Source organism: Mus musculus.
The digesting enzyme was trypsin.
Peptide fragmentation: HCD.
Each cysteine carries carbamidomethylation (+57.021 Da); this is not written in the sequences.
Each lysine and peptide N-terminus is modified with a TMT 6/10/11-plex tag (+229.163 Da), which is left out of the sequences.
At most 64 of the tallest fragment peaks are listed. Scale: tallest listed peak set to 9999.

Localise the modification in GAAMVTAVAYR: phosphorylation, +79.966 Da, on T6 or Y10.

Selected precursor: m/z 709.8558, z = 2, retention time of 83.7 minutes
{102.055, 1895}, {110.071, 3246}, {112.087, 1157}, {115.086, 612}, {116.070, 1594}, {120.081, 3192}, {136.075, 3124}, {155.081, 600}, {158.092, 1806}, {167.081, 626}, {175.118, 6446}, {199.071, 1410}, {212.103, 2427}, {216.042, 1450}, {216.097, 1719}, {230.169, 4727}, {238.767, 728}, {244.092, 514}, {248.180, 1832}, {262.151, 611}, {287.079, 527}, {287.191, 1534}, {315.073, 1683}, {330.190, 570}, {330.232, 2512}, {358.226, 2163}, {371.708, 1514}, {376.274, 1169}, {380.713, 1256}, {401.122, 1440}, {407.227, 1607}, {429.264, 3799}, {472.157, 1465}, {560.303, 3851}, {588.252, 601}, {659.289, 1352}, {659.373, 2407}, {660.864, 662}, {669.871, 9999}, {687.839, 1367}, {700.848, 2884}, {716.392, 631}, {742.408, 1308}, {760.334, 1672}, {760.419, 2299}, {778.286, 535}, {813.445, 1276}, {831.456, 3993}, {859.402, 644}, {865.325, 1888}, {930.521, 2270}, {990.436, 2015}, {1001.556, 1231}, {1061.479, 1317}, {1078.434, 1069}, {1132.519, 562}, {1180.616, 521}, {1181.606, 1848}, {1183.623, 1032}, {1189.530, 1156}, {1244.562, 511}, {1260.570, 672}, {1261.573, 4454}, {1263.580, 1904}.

With the modification at Y10, the peptide reads GAAMVTAVAY[Phospho]R. The ions b6 at 760.419, b7 at 831.456 and b8 at 930.521 fit Y10 and not T6.

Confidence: very strong
Peak identities:
  175.118 y1
  230.169 intact tag
  831.456 b7
  560.303 b4
  429.264 b3
  136.075 imm(Y)
  700.848 precursor-18^2+
  330.232 a2
  659.373 b5
  760.419 b6
  930.521 b8
  358.226 b2
  990.436 y8
  158.092 y1-17
  315.073 int. AY[Phospho]
  760.334 y6
  287.191 b1
  472.157 y3-17
  216.042 imm(Y(ph))
  401.122 y2-17
  659.289 y5
  1061.479 y9
  742.408 b6-18
  813.445 b7-18
  1001.556 b9
  112.087 imm(R-17)
  660.864 precursor-98^2+
  859.402 y7
  588.252 y4
  1132.519 y10
  287.079 int. AY[Phospho]-28